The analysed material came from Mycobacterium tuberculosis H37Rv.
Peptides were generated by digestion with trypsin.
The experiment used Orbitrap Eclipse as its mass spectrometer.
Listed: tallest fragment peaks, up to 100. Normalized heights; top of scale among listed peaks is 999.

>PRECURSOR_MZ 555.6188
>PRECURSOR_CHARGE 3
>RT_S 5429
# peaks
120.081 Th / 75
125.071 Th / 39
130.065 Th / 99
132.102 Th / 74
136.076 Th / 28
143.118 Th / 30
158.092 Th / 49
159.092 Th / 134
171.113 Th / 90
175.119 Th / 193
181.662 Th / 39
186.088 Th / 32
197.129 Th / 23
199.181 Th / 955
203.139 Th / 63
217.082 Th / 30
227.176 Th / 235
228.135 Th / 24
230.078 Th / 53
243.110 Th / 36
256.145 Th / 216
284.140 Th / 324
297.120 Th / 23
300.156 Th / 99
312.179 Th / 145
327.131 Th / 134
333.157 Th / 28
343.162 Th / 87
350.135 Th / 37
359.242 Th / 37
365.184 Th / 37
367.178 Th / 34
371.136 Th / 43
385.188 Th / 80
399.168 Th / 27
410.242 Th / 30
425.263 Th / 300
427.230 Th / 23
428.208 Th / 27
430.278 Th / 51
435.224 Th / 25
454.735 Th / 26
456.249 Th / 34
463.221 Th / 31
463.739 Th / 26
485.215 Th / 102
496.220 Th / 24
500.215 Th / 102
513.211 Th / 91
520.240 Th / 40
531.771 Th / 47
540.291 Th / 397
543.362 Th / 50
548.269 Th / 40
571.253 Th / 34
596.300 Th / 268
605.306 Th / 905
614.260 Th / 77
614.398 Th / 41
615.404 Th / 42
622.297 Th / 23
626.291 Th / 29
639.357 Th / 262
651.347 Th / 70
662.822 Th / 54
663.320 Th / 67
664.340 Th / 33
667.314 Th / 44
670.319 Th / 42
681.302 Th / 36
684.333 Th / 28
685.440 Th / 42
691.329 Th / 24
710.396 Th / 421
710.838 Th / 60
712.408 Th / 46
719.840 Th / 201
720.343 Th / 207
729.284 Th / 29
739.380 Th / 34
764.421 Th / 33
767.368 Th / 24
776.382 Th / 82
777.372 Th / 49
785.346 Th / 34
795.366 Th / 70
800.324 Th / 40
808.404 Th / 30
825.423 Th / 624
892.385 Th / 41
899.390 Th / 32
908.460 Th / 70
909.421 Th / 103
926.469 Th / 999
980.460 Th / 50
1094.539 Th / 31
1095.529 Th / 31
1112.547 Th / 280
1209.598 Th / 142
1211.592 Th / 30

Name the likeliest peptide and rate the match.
{"LLGGDPWTDAVDLHR": "99%"}

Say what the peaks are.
{"y1-NH3": 158.092, "imm(W)": 159.092, "y1": 175.119, "a2": 199.181, "internal TD": 217.082, "b2": 227.176, "internal LGG": 228.135, "internal GGD": 230.078, "internal PW-CO": 256.145, "internal PW": 284.140, "y2": 312.179, "internal GGDP": 327.131, "internal LGGD": 343.162, "internal PWT-H2O": 367.178, "internal PWT": 385.188, "internal DPW": 399.168, "y3": 425.263, "y8-H2O++": 454.735, "b5": 456.249, "y8++": 463.739, "internal DPWT": 500.215, "y4": 540.291, "y9-NH3++": 548.269, "internal PWTDA": 571.253, "y10-H2O++": 596.300, "y10++": 605.306, "y5": 639.357, "y11++": 662.822, "y11++ isotope": 663.320, "internal PWTDAV": 670.319, "y12++": 691.329, "y6": 710.396, "y13-H2O++": 710.838, "y13++": 719.840, "y13++ isotope": 720.343, "b7": 739.380, "y14++": 776.382, "y7-NH3": 808.404, "y7": 825.423, "y8-H2O": 908.460, "y8": 926.469, "y9-H2O": 1094.539, "y9-NH3": 1095.529, "y9": 1112.547, "y10": 1209.598}
Likely also present: VAHGIGEVSEAALALAR [z=3] - b2 171.113, y3 359.242, y4 430.278, y5 543.362, y6 614.398, b7 664.340, y7 685.440